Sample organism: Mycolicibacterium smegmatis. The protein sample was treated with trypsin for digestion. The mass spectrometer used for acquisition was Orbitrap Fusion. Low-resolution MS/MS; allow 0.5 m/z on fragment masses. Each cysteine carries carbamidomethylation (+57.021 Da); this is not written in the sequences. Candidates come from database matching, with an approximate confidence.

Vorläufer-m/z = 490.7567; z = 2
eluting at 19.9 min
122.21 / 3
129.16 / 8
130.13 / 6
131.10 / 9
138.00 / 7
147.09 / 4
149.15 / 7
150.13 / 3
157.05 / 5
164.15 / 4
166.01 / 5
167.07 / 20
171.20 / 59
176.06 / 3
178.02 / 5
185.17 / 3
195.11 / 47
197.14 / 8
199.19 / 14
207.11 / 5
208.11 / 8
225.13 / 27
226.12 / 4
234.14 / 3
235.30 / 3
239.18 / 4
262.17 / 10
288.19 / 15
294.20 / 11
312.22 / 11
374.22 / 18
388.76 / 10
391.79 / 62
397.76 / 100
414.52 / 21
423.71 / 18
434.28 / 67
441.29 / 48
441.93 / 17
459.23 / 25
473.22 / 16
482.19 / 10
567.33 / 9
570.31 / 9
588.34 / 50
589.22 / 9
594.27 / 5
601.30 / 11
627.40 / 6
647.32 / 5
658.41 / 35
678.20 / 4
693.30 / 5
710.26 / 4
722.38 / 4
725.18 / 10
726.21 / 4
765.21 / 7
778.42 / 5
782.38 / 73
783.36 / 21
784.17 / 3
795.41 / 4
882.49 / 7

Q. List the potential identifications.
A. VVGHEFHR (very high)

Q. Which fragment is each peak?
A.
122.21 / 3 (unknown)
129.16 / 8 (unknown)
130.13 / 6 (unknown)
131.10 / 9 (unknown)
138.00 / 7 (unknown)
147.09 / 4 (unknown)
149.15 / 7 (unknown)
150.13 / 3 (unknown)
157.05 / 5 (y1-H2O)
164.15 / 4 (unknown)
166.01 / 5 (unknown)
167.07 / 20 (unknown)
171.20 / 59 (a2)
176.06 / 3 (unknown)
178.02 / 5 (unknown)
185.17 / 3 (unknown)
195.11 / 47 (unknown)
197.14 / 8 (unknown)
199.19 / 14 (b2)
207.11 / 5 (unknown)
208.11 / 8 (unknown)
225.13 / 27 (unknown)
226.12 / 4 (unknown)
234.14 / 3 (unknown)
235.30 / 3 (unknown)
239.18 / 4 (unknown)
262.17 / 10 (unknown)
288.19 / 15 (unknown)
294.20 / 11 (y2-H2O)
312.22 / 11 (y2)
374.22 / 18 (unknown)
388.76 / 10 (unknown)
391.79 / 62 (y6^2)
397.76 / 100 (unknown)
414.52 / 21 (unknown)
423.71 / 18 (unknown)
434.28 / 67 (unknown)
441.29 / 48 (y3-H2O or y7^2)
441.93 / 17 (unknown)
459.23 / 25 (y3)
473.22 / 16 (unknown)
482.19 / 10 (unknown)
567.33 / 9 (unknown)
570.31 / 9 (y4-H2O)
588.34 / 50 (y4)
589.22 / 9 (y4 iso1)
594.27 / 5 (unknown)
601.30 / 11 (unknown)
627.40 / 6 (unknown)
647.32 / 5 (unknown)
658.41 / 35 (unknown)
678.20 / 4 (unknown)
693.30 / 5 (unknown)
710.26 / 4 (unknown)
722.38 / 4 (unknown)
725.18 / 10 (unknown)
726.21 / 4 (unknown)
765.21 / 7 (unknown)
778.42 / 5 (a7)
782.38 / 73 (y6)
783.36 / 21 (y6 iso1)
784.17 / 3 (unknown)
795.41 / 4 (unknown)
882.49 / 7 (unknown)

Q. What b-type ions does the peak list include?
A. b2.

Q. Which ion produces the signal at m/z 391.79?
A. The ion y6^2 gives the peak at m/z 391.79; it corresponds to the last 6 residues (GHEFHR), charge 2+.

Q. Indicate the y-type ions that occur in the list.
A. y2, y3, y4 and y6.

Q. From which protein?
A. Hydrogenobyrinate a,c-diamide synthase (cobB, A0QVL6), residues 392 to 399.